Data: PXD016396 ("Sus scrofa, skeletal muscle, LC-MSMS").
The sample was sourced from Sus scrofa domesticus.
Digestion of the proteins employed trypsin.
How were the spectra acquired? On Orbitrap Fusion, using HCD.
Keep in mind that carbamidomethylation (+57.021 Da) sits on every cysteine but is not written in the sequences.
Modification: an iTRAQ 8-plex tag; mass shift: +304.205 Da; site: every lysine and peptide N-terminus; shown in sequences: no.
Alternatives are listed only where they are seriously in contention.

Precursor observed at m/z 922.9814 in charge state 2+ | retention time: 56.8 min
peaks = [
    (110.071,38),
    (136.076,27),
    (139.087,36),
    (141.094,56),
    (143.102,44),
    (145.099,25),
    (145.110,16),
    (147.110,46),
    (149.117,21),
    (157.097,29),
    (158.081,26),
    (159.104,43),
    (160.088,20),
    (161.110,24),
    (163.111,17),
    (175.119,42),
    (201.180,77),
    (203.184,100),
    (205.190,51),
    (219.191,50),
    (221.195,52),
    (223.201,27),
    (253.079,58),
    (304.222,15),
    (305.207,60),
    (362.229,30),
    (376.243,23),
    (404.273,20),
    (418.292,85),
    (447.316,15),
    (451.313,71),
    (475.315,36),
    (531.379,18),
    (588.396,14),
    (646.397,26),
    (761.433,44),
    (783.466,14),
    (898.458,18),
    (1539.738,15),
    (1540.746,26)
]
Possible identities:
* ILDDWGETCK (99%)
Modified residues: only the fixed ones
Monoisotopic mass: 1843.9600 Da
Intensity explained: 18%
Cleavages seen: 6 of 9
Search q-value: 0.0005
From protein: Mesencephalic astrocyte derived neurotrophic factor (MANF, A0A8D1BEY5)
Taxon: Sus scrofa
Assigned peaks: 451.313 y1, 898.458 y5, 418.292 b1, 531.379 b2, 646.397 b3, 761.433 b4